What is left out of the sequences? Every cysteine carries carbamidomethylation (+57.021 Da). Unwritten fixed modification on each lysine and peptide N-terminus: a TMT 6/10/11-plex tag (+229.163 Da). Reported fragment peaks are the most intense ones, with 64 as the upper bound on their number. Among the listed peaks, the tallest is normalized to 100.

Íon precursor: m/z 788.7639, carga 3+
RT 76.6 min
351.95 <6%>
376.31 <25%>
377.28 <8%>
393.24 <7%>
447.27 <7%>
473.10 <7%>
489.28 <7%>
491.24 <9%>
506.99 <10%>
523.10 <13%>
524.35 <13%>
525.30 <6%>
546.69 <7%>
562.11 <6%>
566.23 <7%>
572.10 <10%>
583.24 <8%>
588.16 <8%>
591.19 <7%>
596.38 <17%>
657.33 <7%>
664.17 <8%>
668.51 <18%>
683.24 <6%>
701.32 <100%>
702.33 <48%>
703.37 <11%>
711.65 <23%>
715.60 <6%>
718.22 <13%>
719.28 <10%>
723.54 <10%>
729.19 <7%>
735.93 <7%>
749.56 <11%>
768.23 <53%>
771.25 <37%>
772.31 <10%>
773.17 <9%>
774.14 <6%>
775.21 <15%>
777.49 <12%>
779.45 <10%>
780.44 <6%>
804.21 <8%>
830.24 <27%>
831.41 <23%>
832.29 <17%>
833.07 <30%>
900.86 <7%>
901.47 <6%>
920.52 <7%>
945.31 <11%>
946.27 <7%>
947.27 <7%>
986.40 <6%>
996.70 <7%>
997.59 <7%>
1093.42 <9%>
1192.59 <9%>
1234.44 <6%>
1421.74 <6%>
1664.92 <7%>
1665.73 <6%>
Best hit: YPDILNFVDDLEPLDK (confidence 99%)
Formula: C104[13C]8H172N20[15N]2O33
Mass error: +1.4 ppm
Protein: Protein diaphanous homolog 3 (DIAPH3, Q9NSV4)
Peak identities:
ion	m/z
y1+	376.31
y2+	491.24
y4+	701.32
y5+	830.24
b1+	393.24
b4+	718.22
b6+	945.31
b8++	596.38
b10+	1421.74
b10++	711.65
b11++	768.23
y4-H2O+	683.24
y1+ M+1	377.28
y4+ M+1	702.33
b6+ M+1	946.27

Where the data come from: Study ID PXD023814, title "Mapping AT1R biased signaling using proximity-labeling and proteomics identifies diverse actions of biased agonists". organism=Homo sapiens. The study maps proteins near the angiotensin II type 1 receptor (AT1R) after stimulation with six ligands of different bias (full agonist, partial agonist, G protein-biased and beta-arrestin-biased agonists) at 90 s, 10 min and 60 min, using APEX peroxidase proximity labeling in receptor-overexpressing cells. Biotinylated proteins were enriched and quantified by multiplexed TMT proteomics, with four independent experiments per time point. Sample conditions: material: cells (streptavidin-enriched proximity-labeled proteins); genotype: doxycycline-inducible AT1R-APEX overexpression; extract: biotin-streptavidin enrichment; method: TMT multiplexed labeling, Orbitrap. The protein sample was treated with trypsin for digestion. Fragmentation technique: CID. Fragment m/z values are accurate only to about 0.5.